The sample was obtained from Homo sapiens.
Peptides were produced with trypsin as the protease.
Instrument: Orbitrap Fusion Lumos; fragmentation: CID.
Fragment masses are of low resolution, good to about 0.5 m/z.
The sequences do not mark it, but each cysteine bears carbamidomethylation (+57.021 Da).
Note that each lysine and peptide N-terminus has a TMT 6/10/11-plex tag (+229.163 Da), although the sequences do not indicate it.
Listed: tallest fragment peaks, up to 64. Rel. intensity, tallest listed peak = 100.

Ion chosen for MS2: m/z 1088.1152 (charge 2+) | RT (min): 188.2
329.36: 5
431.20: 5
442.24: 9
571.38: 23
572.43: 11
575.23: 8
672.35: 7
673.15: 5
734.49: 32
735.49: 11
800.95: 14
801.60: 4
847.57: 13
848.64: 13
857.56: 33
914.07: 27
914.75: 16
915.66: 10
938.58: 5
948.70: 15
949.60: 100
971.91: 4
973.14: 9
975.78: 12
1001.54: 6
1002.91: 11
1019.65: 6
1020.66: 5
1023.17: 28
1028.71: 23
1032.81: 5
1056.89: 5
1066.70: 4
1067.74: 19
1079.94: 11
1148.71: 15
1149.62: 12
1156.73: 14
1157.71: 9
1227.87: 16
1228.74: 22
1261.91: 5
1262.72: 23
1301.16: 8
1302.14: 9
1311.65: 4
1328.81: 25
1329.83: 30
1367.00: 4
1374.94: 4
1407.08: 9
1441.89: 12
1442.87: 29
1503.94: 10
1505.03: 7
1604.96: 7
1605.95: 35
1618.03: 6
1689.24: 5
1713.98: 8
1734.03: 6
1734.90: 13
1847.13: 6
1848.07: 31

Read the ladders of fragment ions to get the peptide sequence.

In neutral form, the 2+ precursor at m/z 1088.1152 has a mass of 2174.216 Da.

The y series is read from the C-terminus and starts from water plus a proton (19.018):
y ion 431.20: +412.18 = a gap, left open
y ion 672.35: +241.15 = possibly L/I + Q
y ion 801.60: +129.25 = E
y ion 914.75: +113.15 = L/I
y ion 1156.73: +241.98 = possibly E + L/I, or N + Q
y ion 1227.87: +71.14 = A
y ion 1328.81: +100.94 = T
y ion 1441.89: +113.08 = L/I
y ion 1604.96: +163.07 = Y
y ion 1734.03: +129.07 = E
y ion 1847.13: +113.10 = L/I
From the final y ion to the whole peptide (MH+): 328.09 = V with the terminal +229.16

Starting from a proton (1.007), the b series reads from the N-terminus:
b1 329.36: +328.35 = V with the terminal +229.16
b2 442.24: +112.88 = L/I
b3 571.38: +129.14 = E
b4 734.49: +163.11 = Y
b5 847.57: +113.08 = L/I
b6 948.70: +101.13 = T
b7 1019.65: +70.95 = A
b8 1148.71: +129.06 = E
b9 1261.91: +113.20 = L/I
b10 1374.94: +113.03 = L/I
b11 1503.94: +129.00 = E

Together the steps give VLEYLTAELLE<241.15><412.18>, with each open stretch written as its mass. L = Leu or Ile.

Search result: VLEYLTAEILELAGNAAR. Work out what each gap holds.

241.15 = LAG (calculated 241.143)
412.18 = NAAR (calculated 412.218)
Calculated mass 2174.215 Da; observed 2174.216 Da.

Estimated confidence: 99%
Peak labels:
y4: 431.20
y7: 672.35
y8: 801.60
y9: 914.75
y11: 1156.73
y12: 1227.87
y13: 1328.81
y14: 1441.89
y15: 1604.96
y16: 1734.03
y17: 1847.13
b1: 329.36
b2: 442.24
b3: 571.38
b4: 734.49
b5: 847.57
b6: 948.70
b7: 1019.65
b8: 1148.71
b9: 1261.91
b10: 1374.94
b11: 1503.94
b7-H2O: 1001.54
parent-NH3²⁺: 1079.94
b3 isotope: 572.43
b4 isotope: 735.49
y9 isotope: 915.66
b7 isotope: 1020.66
b8 isotope: 1149.62
y11 isotope: 1157.71
b11 isotope: 1505.03